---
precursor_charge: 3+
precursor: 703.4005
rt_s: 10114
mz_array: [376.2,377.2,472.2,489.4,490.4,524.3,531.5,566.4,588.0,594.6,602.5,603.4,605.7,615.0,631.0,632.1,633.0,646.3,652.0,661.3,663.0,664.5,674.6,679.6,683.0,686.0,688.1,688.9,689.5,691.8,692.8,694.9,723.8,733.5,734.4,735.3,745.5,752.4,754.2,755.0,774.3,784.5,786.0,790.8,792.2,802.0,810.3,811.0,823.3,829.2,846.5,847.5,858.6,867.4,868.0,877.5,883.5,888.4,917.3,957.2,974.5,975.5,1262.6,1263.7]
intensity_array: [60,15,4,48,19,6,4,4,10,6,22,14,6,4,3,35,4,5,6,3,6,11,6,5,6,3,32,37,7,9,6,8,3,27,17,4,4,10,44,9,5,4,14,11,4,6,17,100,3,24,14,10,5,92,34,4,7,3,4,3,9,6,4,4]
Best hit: (tmt)-EIC(cam)TIQSSGGIMLLK(tmt) (confident, 99%)
Formula: C86[13C]8H164N20[15N]2O27S2
Monoisotopic mass: 2107.1787 Da
Precursor error: +0.5 ppm
Backbone bonds with an ion: 7 of 14
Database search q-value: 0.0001
Protein: Exosome complex component RRP45 (EXOSC9, Q06265)
Position in protein: 230-244
Protein's organism: Homo sapiens
Precursor neutral mass: 2107.180 Da
Stretches of unproven order: E1-Q6, S8-G10
Annotated peaks: {"y1+": 376.2, "y2+": 489.4, "y3+": 602.5, "y4+": 733.5, "y8++": 524.3, "b6+": 974.5, "b7++": 531.5, "b10+": 1262.6, "b12++": 754.2, "b14++": 867.4, "y10++ or b10++": 632.1, "b11++ or y11++": 688.1, "b5+ or y5+": 846.5, "y1+ isotope": 377.2, "y2+ isotope": 490.4, "b6+ isotope": 975.5}

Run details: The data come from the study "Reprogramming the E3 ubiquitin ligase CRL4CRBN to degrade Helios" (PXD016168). The sample material stems from Homo sapiens. The sample: run type: fraction series; strain: Jurkat; material: cells; health: T-cell acute lymphoblastic leukemia cell line; time: 4 hours; tmt channels: vehicle (DMSO) x3, ALV1 1 µM, ALV2 1 µM; fraction: 6. Proteins were subjected to digestion with trypsin. Acquisition: CID on Orbitrap Fusion Lumos. Fragment m/z values are accurate only to about 0.5.